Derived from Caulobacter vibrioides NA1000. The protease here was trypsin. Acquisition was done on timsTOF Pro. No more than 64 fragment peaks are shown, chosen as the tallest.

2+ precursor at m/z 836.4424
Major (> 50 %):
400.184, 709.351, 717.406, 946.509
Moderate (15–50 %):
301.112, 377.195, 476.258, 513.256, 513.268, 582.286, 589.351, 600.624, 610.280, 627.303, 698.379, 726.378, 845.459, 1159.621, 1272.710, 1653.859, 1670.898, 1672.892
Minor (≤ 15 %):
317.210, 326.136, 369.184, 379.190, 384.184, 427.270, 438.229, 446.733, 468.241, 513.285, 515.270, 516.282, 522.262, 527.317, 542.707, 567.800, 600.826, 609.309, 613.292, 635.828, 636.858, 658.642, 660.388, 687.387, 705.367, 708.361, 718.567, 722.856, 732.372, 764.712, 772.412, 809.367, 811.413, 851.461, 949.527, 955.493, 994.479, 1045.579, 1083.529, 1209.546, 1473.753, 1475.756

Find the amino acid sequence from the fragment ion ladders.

The precursor, m/z 836.4424 with charge state 2+, has neutral mass 1670.870 Da.

The y-ion series, read from the C-terminus, with a start of 19.018 (water plus a proton):
y 377.195: +358.177 = a gap, left open
y 476.258: +99.063 = V
y 589.351: +113.093 = L/I
y 660.388: +71.037 = A
y 717.406: +57.018 = G
y 845.459: +128.053 = Q
y 946.509: +101.050 = T
y 1045.579: +99.070 = V
y 1159.621: +114.042 = N
y 1272.710: +113.089 = L/I
Last y ion to whole peptide (MH+): 399.17 = a gap, left open

Beginning at a proton (1.007), read the b ions from the N-terminus:
b 301.112: +300.105 = maybe H + Y, or N + W; order not shown
b 400.184: +99.072 = V
b 513.268: +113.084 = L/I
b 627.303: +114.035 = N
b 726.378: +99.075 = V
b 955.493: +229.115 = maybe Q + T; order not shown

From these steps alone: <gap 300.105>VLNVTQGALV<gap 358.177>. Any L could be I.

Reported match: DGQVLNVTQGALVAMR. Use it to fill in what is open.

- DGQ: calculated 300.107, observed 300.105
- AMR: calculated 358.179, observed 358.177
The whole peptide comes to 1670.877 Da, against 1670.870 measured.

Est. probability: 0.99
Ion assignments:
301.11,b3
377.20,y3
400.18,b4
476.26,y4
513.27,b5
589.35,y5
609.31,b6-H2O
610.28,b6-NH3
627.30,b6
636.86,y12++
660.39,y6
698.38,a7
708.36,b7-H2O
709.35,b7-NH3
717.41,y7
726.38,b7
845.46,y8
946.51,y9
955.49,b9
994.48,b10-H2O
1045.58,y10
1083.53,b11
1159.62,y11
1272.71,y12